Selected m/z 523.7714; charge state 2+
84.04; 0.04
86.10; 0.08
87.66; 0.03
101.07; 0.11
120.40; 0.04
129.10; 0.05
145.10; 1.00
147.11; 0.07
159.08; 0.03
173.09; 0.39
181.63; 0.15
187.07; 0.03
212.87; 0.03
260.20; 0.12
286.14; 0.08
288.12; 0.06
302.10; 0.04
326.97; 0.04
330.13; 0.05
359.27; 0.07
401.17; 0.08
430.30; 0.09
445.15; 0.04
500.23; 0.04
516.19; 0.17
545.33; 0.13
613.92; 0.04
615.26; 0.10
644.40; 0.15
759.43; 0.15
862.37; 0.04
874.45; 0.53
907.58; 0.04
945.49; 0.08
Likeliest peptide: TADDVDAVLK - high
Modified residues: none
Chemical formula: C44H75N11O18
Matched intensity: 78%
Cleavages seen: 9 of 9
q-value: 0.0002
Residues whose order the peaks leave open: none
Fragment ions: 145.10 [a2]; 874.45 [y8]; 173.09 [b2]; 759.43 [y7]; 644.40 [y6]; 545.33 [y5]; 260.20 [y2]; 430.30 [y4]; 945.49 [y9]; 86.10 [imm. L/I]; 286.14 [VDA internal]; 401.17 [ADDV internal]; 359.27 [y3]; 147.11 [y1]; 288.12 [b3]; 129.10 [y1-H2O]; 330.13 [DDV internal]; 302.10 [ADD internal]; 187.07 [AD internal]; 159.08 [AD-CO internal]

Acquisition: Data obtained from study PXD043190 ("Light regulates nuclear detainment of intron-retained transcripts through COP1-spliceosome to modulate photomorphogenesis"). The sample derives from Arabidopsis thaliana. Recorded for this sample: genotype: DCS3 overexpression (HA tag); treatment: immunoprecipitation bait DCS3 (HA tag). The digestion used trypsin. Instrument: Orbitrap Fusion (fragmentation by HCD).